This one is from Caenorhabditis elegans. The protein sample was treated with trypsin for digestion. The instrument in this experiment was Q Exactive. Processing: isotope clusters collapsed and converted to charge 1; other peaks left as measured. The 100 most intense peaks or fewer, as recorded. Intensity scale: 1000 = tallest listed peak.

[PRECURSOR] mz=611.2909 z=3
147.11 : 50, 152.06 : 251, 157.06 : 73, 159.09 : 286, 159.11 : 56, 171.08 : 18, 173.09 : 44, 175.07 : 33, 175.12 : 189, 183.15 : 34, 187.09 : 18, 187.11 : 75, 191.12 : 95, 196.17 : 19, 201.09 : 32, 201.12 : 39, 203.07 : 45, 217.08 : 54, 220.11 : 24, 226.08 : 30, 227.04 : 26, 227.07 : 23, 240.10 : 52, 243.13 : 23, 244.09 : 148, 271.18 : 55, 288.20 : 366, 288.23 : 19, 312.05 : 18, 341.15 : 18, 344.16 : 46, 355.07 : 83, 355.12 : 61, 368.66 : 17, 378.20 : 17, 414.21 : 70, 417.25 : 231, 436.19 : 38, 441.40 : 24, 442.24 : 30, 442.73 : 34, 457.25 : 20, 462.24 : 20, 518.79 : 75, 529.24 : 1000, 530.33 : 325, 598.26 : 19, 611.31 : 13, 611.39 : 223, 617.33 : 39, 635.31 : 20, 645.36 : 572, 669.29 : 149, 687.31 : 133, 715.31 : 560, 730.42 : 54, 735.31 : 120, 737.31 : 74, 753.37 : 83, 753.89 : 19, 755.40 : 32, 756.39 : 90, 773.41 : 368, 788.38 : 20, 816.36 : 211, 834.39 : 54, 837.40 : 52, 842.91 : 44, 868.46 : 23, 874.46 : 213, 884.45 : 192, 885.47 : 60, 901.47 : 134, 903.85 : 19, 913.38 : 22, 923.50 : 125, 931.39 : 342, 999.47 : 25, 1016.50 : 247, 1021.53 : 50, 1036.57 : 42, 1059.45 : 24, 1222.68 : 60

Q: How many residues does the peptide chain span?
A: It has 15 residues.

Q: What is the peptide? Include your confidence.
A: REGADWTDQQDLELR
Certainty: confident

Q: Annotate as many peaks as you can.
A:
159.09 imm(W)
175.12 y1
217.08 int. TD
243.13 int. LE
244.09 int. DQ
271.18 y2-NH3
288.20 y2
378.20 y6-H2O²⁺
414.21 b4
417.25 y3
442.24 y7-H2O²⁺
442.73 y7-NH3²⁺
529.24 b5
530.33 y4
645.36 y5
715.31 b6
755.40 y6-H2O
756.39 y6-NH3
773.41 y6
816.36 b7
884.45 y7-NH3
901.47 y7
913.38 b8-H2O
931.39 b8
999.47 y8-NH3
1016.50 y8
1059.45 b9

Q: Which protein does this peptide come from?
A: Probable methylcrotonoyl-CoA carboxylase beta chain, mitochondrial (mccc-2, P34385), residues 537 to 551.

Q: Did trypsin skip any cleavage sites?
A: 1 missed, following R1.

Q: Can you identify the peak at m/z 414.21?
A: m/z 414.21 represents b4, namely the first 4 residues (REGA), charge 1+.